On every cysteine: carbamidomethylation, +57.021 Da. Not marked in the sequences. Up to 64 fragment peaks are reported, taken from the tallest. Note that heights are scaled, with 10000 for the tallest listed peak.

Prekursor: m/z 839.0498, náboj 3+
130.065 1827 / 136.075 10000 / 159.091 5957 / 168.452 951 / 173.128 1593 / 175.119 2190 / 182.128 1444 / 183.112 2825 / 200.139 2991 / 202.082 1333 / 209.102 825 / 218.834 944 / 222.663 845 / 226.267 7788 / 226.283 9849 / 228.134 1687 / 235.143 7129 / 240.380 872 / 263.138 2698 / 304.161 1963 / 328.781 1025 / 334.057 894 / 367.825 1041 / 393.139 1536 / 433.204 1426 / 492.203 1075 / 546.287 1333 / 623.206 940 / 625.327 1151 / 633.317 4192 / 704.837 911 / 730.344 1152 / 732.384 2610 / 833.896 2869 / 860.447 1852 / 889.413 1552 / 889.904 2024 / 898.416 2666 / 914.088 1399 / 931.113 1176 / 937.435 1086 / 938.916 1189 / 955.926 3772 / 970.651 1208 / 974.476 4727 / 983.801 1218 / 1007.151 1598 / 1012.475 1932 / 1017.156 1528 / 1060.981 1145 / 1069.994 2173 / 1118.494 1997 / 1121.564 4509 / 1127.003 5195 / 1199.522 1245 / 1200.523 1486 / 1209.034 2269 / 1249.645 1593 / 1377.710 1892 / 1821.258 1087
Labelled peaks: {"175.119": "y1 +R", "304.161": "y2 +E", "433.204": "y3 +E", "546.287": "y4 +L", "633.317": "y5 +S", "732.384": "y6 +V", "860.447": "y7 +Q", "974.476": "y8 +N", "1121.564": "y9 +F", "1249.645": "y10 +K", "625.327": "y10++", "1377.710": "y11 +Q", "833.896": "y13++ +CE", "898.416": "y14++ +E", "955.926": "y15++ +D", "1012.475": "y16++ +L", "1127.003": "y18++ +DN", "263.138": "b2 +VY", "492.203": "b4 +DN", "889.413": "y14-H2O++", "889.904": "y14-NH3++", "1060.981": "y17-NH3++", "1118.494": "y18-NH3++", "1199.522": "y19-H2O++", "235.143": "a2", "200.139": "NL-CO internal", "228.134": "NL internal", "393.139": "YDN internal", "136.075": "Imm-Y"}
Top hit: VYDNLDECEQKFNQVSLEER, probability 99%
Precursor mass error: -2.3 ppm | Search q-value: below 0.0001 | Protein match: Uncharacterized protein (CHLRE_01g004450v5, A0A2K3E4Y0) | Species: Chlamydomonas reinhardtii | Residues whose order the peaks leave open: V1-Y2, D3-N4, C8-E9

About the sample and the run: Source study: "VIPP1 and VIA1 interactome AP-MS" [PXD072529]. Species listed for the study: Synechocystis sp. PCC 6803 and Chlamydomonas reinhardtii. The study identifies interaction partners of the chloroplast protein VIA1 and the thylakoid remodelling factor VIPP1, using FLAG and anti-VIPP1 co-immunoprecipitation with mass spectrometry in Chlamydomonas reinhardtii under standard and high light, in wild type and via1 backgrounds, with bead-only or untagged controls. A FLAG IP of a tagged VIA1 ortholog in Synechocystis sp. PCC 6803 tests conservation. Sample conditions: extract: co-immunoprecipitation eluate, in-gel trypsin digest. Digested with trypsin. Fragmentation used: HCD.